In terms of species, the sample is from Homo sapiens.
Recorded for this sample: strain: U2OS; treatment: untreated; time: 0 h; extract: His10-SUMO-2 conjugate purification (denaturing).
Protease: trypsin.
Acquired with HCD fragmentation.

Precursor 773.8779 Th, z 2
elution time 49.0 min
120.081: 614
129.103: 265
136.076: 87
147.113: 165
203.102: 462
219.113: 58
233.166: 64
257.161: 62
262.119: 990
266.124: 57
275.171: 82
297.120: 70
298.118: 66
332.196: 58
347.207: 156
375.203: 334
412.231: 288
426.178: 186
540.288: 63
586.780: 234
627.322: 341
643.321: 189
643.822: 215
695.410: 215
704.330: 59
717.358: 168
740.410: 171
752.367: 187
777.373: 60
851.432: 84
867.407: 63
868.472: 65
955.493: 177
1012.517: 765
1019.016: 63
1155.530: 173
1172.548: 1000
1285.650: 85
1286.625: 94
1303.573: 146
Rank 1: [Carbamyl]-AFIC[Carbamidomethyl]GSQLSQHQK
Assignment confidence: 0.99
Monoisotopic mass: 1545.7358 Da | Precursor mass error: +3.5 ppm | Intensity explained: 76% | From protein: Zinc finger protein 420 (ZNF420, Q8TAQ5) | Measured neutral mass: 1545.741 Da | Order not shown by the fragments: A1-F2
Peak identities: 1172.548 (y10) | 262.119 (b2) | 1012.517 (y9) | 120.081 (F immonium) | 627.322 (y5) | 375.203 (b3) | 412.231 (y3) | 129.103 (y1-H2O) | 586.780 (y10(2+)) | 643.822 (y11(2+)+i) | 643.321 (y11(2+)) | 955.493 (y8) | 1155.530 (y10-NH3) | 740.410 (y6) | 147.113 (y1) | 347.207 (a3) | 1285.650 (y11) | 851.432 (y7-NH3) | 275.171 (y2) | 868.472 (y7) | 540.288 (y4) | 257.161 (y2-H2O) | 266.124 (internal-QH)